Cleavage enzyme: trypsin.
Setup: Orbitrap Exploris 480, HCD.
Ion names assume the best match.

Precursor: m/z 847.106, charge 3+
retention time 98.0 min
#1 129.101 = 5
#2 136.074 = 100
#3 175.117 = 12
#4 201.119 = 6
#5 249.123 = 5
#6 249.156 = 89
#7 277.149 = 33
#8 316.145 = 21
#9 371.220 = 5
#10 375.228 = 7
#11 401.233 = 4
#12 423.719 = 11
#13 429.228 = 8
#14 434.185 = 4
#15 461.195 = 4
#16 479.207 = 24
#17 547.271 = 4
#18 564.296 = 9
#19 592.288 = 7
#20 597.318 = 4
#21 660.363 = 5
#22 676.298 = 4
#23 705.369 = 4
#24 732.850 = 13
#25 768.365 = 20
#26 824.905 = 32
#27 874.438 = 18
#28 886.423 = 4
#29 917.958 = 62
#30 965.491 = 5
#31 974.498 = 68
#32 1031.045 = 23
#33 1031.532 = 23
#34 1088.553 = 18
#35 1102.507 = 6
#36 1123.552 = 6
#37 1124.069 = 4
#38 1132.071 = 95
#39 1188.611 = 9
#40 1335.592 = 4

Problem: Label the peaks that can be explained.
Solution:
ion	m/z
y1	175.117
y3	375.228
y5	660.363
y7++	423.719
y12++	676.298
y13++	732.850
y14++	768.365
y15++	824.905
y16++	874.438
y17++	917.958
y18++	974.498
y19++	1031.045
y20++	1088.553
y21++	1132.071
y22++	1188.611
b2	277.149
b4	479.207
b5	592.288
b6	705.369
y10-NH3	1102.507
y18-H2O++	965.491
y21-NH3++	1123.552
b4-H2O	461.195
a2	249.156
a5	564.296
int. LS	201.119
int. LSD	316.145
int. LSDI	429.228
immonium Y	136.074

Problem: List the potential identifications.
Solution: YLSDILSVLALTMSADGERESLR
Certainty: confident

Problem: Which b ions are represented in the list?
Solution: b2, b4, b5 and b6.

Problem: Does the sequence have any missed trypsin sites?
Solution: 1 missed, following R19.

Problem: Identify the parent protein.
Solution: 26S proteasome non-ATPase regulatory subunit 2 homolog A (RPN1A, Q9SIV2), residues 115 to 137.

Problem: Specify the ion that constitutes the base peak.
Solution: That peak, m/z 136.074, is immonium Y: the immonium ion of tyrosine.